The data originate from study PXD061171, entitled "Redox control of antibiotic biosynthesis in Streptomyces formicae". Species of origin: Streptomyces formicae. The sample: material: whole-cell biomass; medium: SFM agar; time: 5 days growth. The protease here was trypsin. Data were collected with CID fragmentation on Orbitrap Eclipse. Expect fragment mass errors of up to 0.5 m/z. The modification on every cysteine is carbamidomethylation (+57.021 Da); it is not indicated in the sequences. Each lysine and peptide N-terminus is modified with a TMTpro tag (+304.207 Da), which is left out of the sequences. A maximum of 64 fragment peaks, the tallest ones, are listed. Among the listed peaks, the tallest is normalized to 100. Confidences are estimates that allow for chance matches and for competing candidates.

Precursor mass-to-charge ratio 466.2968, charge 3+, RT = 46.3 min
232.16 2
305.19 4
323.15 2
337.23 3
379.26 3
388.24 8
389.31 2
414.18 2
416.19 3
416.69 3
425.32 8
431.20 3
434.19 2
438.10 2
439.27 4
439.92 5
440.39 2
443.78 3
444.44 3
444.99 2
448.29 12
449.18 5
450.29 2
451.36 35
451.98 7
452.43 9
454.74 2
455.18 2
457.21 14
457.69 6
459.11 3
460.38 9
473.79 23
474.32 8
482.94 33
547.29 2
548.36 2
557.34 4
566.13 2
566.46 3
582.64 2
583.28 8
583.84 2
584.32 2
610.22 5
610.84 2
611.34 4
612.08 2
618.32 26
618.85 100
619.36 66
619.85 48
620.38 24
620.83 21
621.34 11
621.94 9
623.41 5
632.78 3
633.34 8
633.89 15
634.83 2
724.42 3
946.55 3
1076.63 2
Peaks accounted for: 451.36 is y(1), 566.46 is y(2), 623.41 is y(3), 724.42 is y(4), 388.24 is b(4)^2, 946.55 is b(6), 473.79 is b(6)^2, 548.36 is y(2)-H2O, 557.34 is b(2)-NH3
Plausible peptides:
* RIVTGDK (confidence 90%)
Mods: only the fixed ones | Molecular formula: C49[13C]14H111N13[15N]4O17 | Precursor error: -0.7 ppm | Matched intensity: 14% | Bond coverage: 4 of 6 | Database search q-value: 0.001 | From protein: Guanyl-specific ribonuclease St (RNase St) (KY5_6618, A0A291QJF5) | Species: Streptomyces formicae | Order not shown by the fragments: R1-V3